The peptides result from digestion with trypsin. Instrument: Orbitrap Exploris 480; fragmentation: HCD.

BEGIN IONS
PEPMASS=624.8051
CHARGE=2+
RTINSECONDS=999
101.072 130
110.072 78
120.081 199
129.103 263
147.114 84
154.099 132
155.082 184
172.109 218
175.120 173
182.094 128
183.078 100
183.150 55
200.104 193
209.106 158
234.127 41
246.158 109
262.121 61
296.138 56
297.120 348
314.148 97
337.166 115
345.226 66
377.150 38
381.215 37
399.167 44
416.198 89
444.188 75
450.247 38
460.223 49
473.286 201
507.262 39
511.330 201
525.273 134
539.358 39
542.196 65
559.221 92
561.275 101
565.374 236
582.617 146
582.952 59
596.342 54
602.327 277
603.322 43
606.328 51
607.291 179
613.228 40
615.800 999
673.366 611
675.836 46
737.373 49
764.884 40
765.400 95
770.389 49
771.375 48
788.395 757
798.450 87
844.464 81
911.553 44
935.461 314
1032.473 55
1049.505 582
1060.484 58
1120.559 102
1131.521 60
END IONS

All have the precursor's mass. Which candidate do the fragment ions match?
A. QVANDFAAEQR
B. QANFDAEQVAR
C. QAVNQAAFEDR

B, QANFDAEQVAR.

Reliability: 99%
Explained peaks: 101.072 = a1; 120.081 = imm F; 172.109 = a2; 175.120 = y1; 182.094 = b2-H2O; 183.078 = b2-NH3; 200.104 = b2; 234.127 = int. NF-CO; 246.158 = y2; 262.121 = int. NF; 296.138 = b3-H2O; 297.120 = b3-NH3; 314.148 = b3; 345.226 = y3; 377.150 = int. NFD; 444.188 = b4-NH3; 473.286 = y4; 559.221 = b5-NH3; 602.327 = y5; 615.800 = precursor-H2O²⁺; 673.366 = y6; 770.389 = y7-H2O; 771.375 = y7-NH3; 788.395 = y7; 935.461 = y8; 1032.473 = y9-NH3; 1049.505 = y9